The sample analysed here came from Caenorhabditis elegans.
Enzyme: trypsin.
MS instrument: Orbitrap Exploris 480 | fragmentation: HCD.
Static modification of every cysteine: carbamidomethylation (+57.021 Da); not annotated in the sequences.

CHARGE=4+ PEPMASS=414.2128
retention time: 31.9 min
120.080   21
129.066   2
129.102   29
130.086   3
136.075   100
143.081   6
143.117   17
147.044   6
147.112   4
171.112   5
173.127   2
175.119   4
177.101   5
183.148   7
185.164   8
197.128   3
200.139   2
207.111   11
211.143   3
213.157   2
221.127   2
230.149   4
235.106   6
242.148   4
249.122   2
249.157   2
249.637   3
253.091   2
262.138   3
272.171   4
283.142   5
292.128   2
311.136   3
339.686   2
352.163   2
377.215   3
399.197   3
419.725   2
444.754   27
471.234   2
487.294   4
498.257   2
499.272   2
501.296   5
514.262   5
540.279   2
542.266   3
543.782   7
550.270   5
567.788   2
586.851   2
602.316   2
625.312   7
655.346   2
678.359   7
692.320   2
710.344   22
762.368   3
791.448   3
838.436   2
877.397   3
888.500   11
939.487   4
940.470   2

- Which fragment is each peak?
  120.080 imm F; 129.066 AG internal; 129.102 y1-H2O; 130.086 y1-NH3; 136.075 imm Y; 143.117 GL-CO internal; 147.112 y1; 171.112 GL internal; 207.111 a2; 221.127 FT-CO internal; 230.149 TK internal; 235.106 b2; 242.148 AGL internal; 249.122 FT internal; 249.637 y4++; 253.091 HD internal; 262.138 y2; 283.142 YF-CO internal; 292.128 b3; 311.136 YF internal; 377.215 FTK internal; 399.197 y3; 419.725 y7++; 498.257 y4; 540.279 YFTK internal; 543.782 y9++; 550.270 b5-H2O; 625.312 y10++; 710.344 y6; 838.436 y7; 939.487 y8

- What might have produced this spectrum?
  YAGLYFTKPDVHDK
Estimated probability: 99%
Other candidates: nothing close

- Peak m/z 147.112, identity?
  That's y1 at m/z 147.112, in other words the last residue (K), charge 1+.

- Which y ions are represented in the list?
  y1, y2, y3, y4, y6, y7, y8, y9 and y10.